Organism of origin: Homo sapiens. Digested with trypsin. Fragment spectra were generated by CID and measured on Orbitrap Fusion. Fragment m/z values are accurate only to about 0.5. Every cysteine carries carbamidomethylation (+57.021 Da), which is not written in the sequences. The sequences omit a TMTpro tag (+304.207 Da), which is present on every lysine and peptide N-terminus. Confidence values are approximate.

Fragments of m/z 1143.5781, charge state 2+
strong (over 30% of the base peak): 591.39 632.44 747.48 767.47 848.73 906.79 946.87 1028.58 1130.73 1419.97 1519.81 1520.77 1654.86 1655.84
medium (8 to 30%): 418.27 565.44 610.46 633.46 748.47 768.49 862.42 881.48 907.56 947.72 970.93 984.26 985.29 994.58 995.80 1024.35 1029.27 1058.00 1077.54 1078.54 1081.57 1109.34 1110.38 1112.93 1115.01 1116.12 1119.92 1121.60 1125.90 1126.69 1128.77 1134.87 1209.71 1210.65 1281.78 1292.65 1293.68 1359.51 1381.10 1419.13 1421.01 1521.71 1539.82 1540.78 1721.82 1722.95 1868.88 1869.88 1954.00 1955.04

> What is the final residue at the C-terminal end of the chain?
Arginine [R].

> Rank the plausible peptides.
LFSDGGLSQSQDDSIVGTR
Probability: 99%

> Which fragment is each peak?
632.44 y6; 747.48 y7; 862.42 y8; 1077.54 y10; 1292.65 y12; 1519.81 y15; 1721.82 y17; 1868.88 y18; 418.27 b1; 565.44 b2; 767.47 b4; 881.48 b6; 994.58 b7; 1081.57 b8; 1209.71 b9; 1539.82 b12; 1654.86 b13; 1954.00 b16; 1134.87 p-H2O 2+; 633.46 y6 iso1; 748.47 y7 iso1; 768.49 b4 iso1; 1293.68 y12 iso1; 1520.77 y15 iso1; 1540.78 b12 iso1; 1655.84 b13 iso1; 1722.95 y17 iso1; 1955.04 b16 iso1

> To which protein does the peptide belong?
Rap guanine nucleotide exchange factor 6 (RAPGEF6, Q8TEU7), residues 692 to 710.

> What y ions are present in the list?
y6, y7, y8, y10, y12, y15, y17 and y18.

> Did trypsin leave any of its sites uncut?
Missed sites: 0.